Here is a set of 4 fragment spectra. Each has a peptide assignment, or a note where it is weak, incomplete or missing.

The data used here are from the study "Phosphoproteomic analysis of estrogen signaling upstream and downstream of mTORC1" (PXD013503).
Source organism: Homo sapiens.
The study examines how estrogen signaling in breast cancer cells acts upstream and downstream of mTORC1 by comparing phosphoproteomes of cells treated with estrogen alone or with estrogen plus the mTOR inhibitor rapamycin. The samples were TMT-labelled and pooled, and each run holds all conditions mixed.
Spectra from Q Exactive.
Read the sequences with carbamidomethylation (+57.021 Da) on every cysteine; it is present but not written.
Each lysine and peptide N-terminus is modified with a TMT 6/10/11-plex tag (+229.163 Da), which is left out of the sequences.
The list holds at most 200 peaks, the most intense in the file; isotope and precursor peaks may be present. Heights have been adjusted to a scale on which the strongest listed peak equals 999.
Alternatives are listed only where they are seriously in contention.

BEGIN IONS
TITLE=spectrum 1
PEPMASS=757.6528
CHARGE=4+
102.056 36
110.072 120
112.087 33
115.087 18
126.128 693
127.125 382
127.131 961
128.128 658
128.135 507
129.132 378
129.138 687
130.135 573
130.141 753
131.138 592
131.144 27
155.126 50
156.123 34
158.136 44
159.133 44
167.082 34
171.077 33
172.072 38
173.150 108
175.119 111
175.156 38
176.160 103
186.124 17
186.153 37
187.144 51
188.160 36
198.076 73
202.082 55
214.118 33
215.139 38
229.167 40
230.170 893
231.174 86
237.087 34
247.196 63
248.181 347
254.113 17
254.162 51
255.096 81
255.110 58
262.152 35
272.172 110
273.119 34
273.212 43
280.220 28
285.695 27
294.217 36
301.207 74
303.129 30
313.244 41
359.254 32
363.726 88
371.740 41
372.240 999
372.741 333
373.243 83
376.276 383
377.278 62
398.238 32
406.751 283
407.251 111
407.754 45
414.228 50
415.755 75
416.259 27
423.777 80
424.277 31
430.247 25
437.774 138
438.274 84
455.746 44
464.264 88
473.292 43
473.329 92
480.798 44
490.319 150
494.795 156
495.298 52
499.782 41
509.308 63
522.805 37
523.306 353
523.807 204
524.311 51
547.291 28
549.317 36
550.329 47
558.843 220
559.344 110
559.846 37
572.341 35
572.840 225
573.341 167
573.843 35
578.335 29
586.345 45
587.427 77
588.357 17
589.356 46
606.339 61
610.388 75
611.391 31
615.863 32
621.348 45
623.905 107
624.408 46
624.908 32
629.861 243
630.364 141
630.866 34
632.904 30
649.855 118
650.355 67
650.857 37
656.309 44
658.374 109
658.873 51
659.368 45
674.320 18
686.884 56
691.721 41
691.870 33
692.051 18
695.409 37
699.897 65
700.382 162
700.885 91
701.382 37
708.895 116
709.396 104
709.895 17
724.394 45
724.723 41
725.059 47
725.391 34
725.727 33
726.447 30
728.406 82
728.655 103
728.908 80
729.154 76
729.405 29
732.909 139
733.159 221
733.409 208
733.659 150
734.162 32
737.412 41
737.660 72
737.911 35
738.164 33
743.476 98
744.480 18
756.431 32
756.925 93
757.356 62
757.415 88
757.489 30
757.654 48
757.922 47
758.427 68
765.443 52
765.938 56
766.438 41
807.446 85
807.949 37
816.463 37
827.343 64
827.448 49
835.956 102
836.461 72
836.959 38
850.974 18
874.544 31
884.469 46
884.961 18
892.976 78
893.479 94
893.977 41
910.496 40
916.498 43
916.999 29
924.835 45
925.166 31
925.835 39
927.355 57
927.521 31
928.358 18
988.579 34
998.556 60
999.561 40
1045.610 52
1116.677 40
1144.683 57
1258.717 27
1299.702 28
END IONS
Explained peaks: nothing assigned
Call: not identified
Neutral mass: 3026.582 Da

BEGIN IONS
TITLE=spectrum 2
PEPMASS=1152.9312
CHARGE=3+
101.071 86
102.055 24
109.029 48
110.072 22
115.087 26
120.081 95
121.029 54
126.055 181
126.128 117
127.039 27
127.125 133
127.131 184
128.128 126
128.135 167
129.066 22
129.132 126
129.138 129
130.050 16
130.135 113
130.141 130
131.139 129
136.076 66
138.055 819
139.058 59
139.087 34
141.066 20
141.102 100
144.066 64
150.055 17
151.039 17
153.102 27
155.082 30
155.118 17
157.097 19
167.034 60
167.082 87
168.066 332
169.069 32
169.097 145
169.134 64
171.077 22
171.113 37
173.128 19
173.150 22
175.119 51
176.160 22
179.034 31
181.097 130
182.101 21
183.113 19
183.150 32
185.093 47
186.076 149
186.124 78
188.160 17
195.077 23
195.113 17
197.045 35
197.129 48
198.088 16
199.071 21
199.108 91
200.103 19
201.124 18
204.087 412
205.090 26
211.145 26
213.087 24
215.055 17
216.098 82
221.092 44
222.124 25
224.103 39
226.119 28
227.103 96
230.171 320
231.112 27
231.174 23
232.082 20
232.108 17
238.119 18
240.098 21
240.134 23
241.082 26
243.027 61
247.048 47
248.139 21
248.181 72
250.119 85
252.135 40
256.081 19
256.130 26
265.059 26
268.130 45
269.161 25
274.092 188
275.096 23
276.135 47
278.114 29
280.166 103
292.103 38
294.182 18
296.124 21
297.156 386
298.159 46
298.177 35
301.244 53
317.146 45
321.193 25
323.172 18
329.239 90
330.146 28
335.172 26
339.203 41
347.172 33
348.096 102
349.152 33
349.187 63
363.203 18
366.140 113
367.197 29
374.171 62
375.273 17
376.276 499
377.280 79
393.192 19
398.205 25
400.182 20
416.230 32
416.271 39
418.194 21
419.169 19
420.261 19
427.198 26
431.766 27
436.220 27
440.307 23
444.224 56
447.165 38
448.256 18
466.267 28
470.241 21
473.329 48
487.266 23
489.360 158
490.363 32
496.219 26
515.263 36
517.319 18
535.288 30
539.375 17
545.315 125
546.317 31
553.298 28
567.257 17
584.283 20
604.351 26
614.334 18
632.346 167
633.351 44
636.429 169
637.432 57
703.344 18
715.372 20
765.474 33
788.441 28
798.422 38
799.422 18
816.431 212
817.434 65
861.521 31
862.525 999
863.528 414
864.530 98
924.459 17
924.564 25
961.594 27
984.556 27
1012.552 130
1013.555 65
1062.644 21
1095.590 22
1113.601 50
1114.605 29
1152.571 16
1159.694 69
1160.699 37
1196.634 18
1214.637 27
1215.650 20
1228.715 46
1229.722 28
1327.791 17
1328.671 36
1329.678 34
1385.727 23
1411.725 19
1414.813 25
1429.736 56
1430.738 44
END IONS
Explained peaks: nothing assigned
Call: no peptide assigned
Neutral mass: 3455.772 Da

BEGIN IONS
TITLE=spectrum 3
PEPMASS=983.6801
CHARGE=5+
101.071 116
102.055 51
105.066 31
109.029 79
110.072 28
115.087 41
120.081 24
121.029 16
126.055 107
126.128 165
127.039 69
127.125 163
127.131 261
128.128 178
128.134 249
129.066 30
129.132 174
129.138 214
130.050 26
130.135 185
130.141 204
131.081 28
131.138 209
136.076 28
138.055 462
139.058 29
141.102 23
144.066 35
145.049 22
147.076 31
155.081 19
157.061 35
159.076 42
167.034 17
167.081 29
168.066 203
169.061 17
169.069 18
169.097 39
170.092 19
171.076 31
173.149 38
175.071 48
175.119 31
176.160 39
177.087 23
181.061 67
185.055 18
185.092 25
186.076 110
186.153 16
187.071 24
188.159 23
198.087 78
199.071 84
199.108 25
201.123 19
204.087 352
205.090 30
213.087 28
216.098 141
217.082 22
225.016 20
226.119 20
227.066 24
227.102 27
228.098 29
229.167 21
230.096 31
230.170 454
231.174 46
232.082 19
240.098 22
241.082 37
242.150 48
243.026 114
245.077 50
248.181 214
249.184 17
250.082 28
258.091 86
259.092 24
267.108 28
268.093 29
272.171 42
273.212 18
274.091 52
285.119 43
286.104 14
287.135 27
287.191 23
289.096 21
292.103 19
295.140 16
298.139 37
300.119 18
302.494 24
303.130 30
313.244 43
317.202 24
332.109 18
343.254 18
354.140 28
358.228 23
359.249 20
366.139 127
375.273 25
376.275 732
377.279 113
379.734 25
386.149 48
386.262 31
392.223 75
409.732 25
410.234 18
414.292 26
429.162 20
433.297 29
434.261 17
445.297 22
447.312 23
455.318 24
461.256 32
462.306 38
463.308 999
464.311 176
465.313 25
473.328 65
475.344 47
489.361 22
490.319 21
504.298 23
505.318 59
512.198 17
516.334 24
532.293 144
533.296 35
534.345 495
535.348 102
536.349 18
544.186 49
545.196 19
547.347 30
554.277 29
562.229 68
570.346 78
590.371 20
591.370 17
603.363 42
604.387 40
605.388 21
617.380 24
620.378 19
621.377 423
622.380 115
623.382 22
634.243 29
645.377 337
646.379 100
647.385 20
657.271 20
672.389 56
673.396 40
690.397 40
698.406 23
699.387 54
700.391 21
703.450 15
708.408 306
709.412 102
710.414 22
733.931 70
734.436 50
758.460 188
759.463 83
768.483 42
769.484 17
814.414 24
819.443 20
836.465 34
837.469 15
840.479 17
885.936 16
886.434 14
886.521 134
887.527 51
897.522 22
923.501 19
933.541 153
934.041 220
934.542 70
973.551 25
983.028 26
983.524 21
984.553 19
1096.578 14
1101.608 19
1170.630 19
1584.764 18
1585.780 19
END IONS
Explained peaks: nothing assigned
Call: unknown
Neutral mass: 4913.364 Da

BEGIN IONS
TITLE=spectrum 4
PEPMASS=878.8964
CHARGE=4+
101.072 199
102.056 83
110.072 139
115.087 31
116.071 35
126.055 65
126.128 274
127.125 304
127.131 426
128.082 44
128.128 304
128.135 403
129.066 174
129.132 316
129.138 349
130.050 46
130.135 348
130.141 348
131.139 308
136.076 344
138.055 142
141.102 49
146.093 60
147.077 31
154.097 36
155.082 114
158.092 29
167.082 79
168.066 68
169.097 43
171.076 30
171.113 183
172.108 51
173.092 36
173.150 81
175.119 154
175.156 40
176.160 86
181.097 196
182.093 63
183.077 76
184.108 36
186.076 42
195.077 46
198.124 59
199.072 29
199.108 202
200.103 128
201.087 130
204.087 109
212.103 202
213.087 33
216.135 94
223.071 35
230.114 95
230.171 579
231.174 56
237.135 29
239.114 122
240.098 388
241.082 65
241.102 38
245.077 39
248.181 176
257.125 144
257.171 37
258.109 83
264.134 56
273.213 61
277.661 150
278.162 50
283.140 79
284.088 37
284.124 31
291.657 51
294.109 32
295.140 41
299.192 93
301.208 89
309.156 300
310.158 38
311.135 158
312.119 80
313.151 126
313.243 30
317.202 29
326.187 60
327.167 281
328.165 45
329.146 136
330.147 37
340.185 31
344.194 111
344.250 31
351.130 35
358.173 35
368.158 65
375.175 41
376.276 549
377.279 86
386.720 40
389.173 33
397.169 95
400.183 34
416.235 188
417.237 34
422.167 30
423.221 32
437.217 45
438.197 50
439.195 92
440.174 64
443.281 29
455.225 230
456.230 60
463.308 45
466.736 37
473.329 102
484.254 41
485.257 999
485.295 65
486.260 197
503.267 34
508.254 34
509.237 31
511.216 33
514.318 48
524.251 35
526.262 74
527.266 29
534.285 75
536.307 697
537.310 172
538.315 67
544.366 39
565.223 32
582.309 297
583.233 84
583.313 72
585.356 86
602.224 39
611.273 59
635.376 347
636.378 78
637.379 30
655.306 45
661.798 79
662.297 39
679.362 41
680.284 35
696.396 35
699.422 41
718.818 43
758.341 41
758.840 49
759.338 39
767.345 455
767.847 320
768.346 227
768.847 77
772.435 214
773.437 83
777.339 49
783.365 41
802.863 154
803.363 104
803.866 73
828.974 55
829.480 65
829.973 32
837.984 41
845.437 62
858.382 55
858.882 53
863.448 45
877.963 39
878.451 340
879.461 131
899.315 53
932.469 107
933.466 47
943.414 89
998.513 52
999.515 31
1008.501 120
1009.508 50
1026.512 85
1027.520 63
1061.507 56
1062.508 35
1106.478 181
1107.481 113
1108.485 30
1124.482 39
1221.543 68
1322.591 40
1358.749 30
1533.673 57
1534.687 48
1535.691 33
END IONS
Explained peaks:
| m/z | ion |
|---|---|
| 376.276 | y1+ +K |
| 536.307 | y2+ +C |
| 635.376 | y3+ +V |
| 772.435 | y4+ +H |
| 386.720 | y4++ |
| 932.469 | y5+ +C |
| 466.736 | y5++ |
| 1061.507 | y6+ +E |
| 611.273 | y7++ +C |
| 661.798 | y8++ +T |
| 718.818 | y9++ +N |
| 1533.673 | y10+ +P |
| 767.345 | y10++ |
| 802.863 | y11++ +A |
| 301.208 | b1+ +A |
| 416.235 | b2+ +D |
| 583.233 | b3+ +S[+79.9663] |
| 680.284 | b4+ +P |
| 777.339 | b5+ +P |
| 1124.482 | b8+ +PSY |
| 1221.543 | b9+ +P |
| 1322.591 | b10+ +T |
| 758.341 | y10-H2O++ |
| 858.382 | y12-NH3++ |
| 485.257 | b3-H3PO4+ |
| 565.223 | b3-H2O+ |
| 582.309 | b4-H3PO4+ |
| 679.362 | b5-H3PO4+ |
| 863.448 | b7-H3PO4+ |
| 943.414 | b7-H2O+ |
| 1026.512 | b8-H3PO4+ |
| 1106.478 | b8-H2O+ |
| 273.213 | a1+ |
| 141.102 | internal AP-CO |
| 169.097 | internal AP |
| 171.113 | internal PT-CO |
| 172.108 | internal QA-CO |
| 173.092 | internal AE-CO |
| 181.097 | internal PT-H2O |
| 183.077 | internal AE-H2O |
| 184.108 | internal PN-CO |
| 199.108 | internal PT |
| 200.103 | internal QA |
| 201.087 | internal AE |
| 212.103 | internal PN |
| 230.114 | internal TQ |
| 237.135 | internal HV |
| 240.098 | internal EQ-H2O |
| 257.125 | internal QQ |
| 258.109 | internal EQ |
| 283.140 | internal APN |
| 295.140 | internal PNT-H2O |
| 309.156 | internal PTQ-H2O |
| 311.135 | internal QAE-H2O |
| 313.151 | internal PNT |
| 327.167 | internal PTQ |
| 328.165 | internal QQA |
| 329.146 | internal QAE |
| 358.173 | internal TQQ |
| 397.169 | internal CHV |
| 400.183 | internal AEQA |
| 455.225 | internal PTQQ |
| 526.262 | internal PTQQA |
| 602.224 | internal PNTCE |
| 655.306 | internal PTQQAE |
| 101.072 | immonium Q |
| 102.056 | immonium E |
| 110.072 | immonium H |
| 136.076 | immonium Y |
| 230.171 | whole tag |
| 126.128 | reporter |
| 127.125 | reporter |
| 127.131 | reporter |
| 128.128 | reporter |
| 128.135 | reporter |
| 129.132 | reporter |
| 129.138 | reporter |
| 130.135 | reporter |
| 130.141 | reporter |
| 131.139 | reporter |
| 231.174 | whole tag isotope |
| 241.102 | internal EQ-H2O isotope |
| 310.158 | internal PTQ-H2O isotope |
| 330.147 | internal QAE isotope |
| 377.279 | y1+ isotope |
| 417.237 | b2+ isotope |
| 456.230 | internal PTQQ isotope |
| 486.260 | b3-H3PO4+ isotope |
| 527.266 | internal PTQQA isotope |
| 537.310 | y2+ isotope |
| 538.315 | y2+ 2nd isotope |
| 583.313 | b4-H3PO4+ isotope |
| 636.378 | y3+ isotope |
| 637.379 | y3+ 2nd isotope |
| 662.297 | y8++ isotope |
| 758.840 | y10-H2O++ isotope |
| 759.338 | y10-H2O++ 2nd isotope |
| 767.847 | y10++ isotope |
| 768.346 | y10++ 2nd isotope |
| 768.847 | y10++ 3rd isotope |
| 773.437 | y4+ isotope |
| 803.363 | y11++ isotope |
| 803.866 | y11++ 2nd isotope |
| 858.882 | y12-NH3++ isotope |
| 933.466 | y5+ isotope |
| 1027.520 | b8-H3PO4+ isotope |
| 1062.508 | y6+ isotope |
| 1107.481 | b8-H2O+ isotope |
| 1108.485 | b8-H2O+ 2nd isotope |
| 1534.687 | y10+ isotope |
| 1535.691 | y10+ 2nd isotope |
Call: ADS[+79.9663]PPPSYPTQQAEQAPNTCECHVCK selected as M+2, 98%
Mods: phosphorylation on S3
Formula: C138[13C]8H227N38[15N]2O52PS3
Bond coverage: 19 of 25
Neutral mass: 3511.556 Da (M+2 peak)